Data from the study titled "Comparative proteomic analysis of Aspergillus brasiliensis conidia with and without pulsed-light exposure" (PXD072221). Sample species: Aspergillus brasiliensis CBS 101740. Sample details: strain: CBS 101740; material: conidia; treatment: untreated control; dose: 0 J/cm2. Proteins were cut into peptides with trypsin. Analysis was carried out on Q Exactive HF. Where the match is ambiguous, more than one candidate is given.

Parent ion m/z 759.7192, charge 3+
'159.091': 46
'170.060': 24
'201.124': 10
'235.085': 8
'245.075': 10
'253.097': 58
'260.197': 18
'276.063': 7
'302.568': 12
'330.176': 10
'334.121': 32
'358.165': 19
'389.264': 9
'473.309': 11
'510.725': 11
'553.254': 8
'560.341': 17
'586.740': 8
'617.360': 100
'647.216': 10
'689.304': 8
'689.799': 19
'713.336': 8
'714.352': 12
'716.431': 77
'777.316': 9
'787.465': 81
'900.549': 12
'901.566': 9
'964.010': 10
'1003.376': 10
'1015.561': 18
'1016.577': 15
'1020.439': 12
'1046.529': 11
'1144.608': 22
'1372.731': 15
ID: WM(+15.99)QSDIKDIEDLAVGSGGVIK (prob. 0.99)
Formula: C99H161N25O34S
Matched intensity: 67%
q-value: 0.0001
Protein match: Rieske domain-containing protein (ASPBRDRAFT_43625, A0A1L9UKJ0)
Residues: 438-458
Taxon: Aspergillus brasiliensis
Precursor neutral mass: 2276.136 Da
Peak labels:
159.091,immonium W
245.075,ED internal
260.197,y2
334.121,b2
473.309,y5
510.725,b8^2
560.341,y6
617.360,y7
647.216,b5-17
689.304,b11^2
716.431,y8
777.316,b6
787.465,y9
900.549,y10
964.010,y19-17^2
1015.561,y11
1020.439,b8
1144.608,y12
1372.731,y14